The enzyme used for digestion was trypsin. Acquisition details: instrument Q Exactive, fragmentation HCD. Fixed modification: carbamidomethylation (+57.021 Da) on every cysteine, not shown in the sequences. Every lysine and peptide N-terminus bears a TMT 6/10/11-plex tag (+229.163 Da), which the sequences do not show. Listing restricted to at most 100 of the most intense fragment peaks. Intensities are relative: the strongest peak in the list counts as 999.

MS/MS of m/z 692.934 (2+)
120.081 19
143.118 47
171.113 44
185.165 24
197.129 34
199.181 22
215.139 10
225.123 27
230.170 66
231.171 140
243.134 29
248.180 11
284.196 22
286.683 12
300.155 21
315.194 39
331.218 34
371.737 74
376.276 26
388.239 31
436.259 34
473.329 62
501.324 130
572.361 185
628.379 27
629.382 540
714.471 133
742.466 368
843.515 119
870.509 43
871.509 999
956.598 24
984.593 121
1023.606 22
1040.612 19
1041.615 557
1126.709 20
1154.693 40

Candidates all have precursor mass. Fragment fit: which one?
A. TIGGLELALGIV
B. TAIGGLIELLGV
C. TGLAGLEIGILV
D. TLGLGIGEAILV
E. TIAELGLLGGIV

The answer is C.

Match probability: 99%
Matched peaks: 871.51: b7 | 1041.62: b9 | 629.38: b5 | 742.47: b6 | 572.36: b4 | 231.17: y2 | 714.47: a6 | 501.32: b3 | 984.59: b8 | 843.52: a7 | 230.17: cleaved tag | 473.33: a3 | 143.12: int GL-28 | 171.11: int GL | 1154.69: b10 | 331.22: b1 | 388.24: b2 | 243.13: int LE | 225.12: int LE-18 | 956.60: a8 | 1023.61: b9-18 | 284.20: int IGI | 300.16: int GLE | 1126.71: a10 | 215.14: int LE-28